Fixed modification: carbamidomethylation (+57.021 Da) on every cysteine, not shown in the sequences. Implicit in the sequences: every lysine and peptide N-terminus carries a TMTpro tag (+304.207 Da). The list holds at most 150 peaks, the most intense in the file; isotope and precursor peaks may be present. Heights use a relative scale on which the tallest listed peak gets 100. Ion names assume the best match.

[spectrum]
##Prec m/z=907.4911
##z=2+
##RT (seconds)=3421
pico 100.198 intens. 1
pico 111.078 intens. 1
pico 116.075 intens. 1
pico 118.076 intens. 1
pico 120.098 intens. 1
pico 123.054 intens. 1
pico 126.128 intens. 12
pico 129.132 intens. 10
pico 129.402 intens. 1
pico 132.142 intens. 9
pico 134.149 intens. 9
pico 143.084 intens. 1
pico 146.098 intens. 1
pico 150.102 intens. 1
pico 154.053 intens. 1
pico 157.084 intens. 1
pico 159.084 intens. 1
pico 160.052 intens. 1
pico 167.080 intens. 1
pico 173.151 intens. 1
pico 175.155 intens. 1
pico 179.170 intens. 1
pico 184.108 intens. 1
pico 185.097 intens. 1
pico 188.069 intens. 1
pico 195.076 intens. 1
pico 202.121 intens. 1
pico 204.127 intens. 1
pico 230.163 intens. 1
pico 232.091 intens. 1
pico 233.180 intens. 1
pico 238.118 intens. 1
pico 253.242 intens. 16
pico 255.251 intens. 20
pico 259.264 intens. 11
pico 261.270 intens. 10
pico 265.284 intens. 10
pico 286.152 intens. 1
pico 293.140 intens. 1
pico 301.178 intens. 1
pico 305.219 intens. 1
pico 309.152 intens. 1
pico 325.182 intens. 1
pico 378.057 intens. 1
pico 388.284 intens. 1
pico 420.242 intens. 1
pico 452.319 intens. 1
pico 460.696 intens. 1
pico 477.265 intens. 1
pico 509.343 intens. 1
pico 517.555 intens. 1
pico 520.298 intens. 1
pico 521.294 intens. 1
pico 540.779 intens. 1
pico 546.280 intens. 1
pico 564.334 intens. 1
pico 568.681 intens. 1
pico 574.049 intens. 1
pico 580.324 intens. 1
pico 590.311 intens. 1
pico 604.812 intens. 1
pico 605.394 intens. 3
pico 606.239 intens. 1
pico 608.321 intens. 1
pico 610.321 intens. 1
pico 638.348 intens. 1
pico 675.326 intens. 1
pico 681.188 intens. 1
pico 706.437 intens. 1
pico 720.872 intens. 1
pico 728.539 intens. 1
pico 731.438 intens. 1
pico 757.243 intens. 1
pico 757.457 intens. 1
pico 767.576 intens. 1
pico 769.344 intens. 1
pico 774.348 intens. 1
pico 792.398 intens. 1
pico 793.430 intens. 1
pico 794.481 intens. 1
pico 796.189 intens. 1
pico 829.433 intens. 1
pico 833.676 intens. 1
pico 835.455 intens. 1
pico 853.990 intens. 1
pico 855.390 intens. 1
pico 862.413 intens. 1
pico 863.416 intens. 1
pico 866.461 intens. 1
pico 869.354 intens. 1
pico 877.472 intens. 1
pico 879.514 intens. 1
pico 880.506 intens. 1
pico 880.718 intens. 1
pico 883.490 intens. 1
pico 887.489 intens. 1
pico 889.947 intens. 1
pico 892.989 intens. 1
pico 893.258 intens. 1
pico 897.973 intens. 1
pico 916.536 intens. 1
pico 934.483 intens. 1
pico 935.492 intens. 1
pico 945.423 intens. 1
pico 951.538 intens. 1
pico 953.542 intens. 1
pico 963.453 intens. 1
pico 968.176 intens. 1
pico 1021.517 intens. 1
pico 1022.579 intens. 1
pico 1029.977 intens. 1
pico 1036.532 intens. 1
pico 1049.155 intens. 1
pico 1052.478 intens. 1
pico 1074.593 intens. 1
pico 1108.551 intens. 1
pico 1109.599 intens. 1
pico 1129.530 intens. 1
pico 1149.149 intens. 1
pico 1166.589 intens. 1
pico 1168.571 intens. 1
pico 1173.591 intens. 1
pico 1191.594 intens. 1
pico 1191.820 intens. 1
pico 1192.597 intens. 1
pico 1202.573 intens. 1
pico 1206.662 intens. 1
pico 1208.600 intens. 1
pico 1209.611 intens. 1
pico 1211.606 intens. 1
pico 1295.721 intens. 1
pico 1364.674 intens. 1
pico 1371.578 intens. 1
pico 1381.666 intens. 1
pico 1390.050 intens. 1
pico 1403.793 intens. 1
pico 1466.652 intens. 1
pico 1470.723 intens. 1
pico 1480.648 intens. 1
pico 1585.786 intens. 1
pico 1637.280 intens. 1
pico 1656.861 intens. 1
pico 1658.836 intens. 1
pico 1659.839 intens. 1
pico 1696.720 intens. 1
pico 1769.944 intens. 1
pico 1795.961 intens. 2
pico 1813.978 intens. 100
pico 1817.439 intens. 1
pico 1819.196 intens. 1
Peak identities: 605.394 is y3+, 706.437 is y4+, 880.506 is y6+, 951.538 is y7+, 1022.579 is y8+, 1109.599 is y9+, 1206.662 is y10+, 420.242 is b1+, 521.294 is b2+, 608.321 is b3+, 792.398 is b5+, 934.483 is b7+, 1021.517 is b8+, 1108.551 is b9+, 1209.611 is b10+, 638.348 is y11-H2O++, 590.311 is b3-H2O+, 1191.594 is b10-H2O+, 580.324 is a3+, 1813.978 is p+, 126.128 is reporter, 129.132 is reporter, 132.142 is reporter, 134.149 is reporter, 935.492 is b7+ isotope, 1192.597 is b10-H2O+ isotope
ID: DTSPSAASSTPGK
Posterior probability: 0.60
Alternatives: another sequence or form (prob. 0.40)
Measured neutral mass: 1812.968 Da

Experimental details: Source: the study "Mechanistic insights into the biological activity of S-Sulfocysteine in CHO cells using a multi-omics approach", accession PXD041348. The sample analysed here came from Cricetulus griseus. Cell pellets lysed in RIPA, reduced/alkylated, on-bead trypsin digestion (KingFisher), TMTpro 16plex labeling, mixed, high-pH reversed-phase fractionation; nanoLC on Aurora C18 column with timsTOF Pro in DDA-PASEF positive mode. The sample: run type: fraction series; strain: CHO-K1 GS; material: cells; extract: tryptic peptides, high pH reversed-phase fraction; fraction: fraction 2. Digestion protease: trypsin. The measurements were made on timsTOF Pro.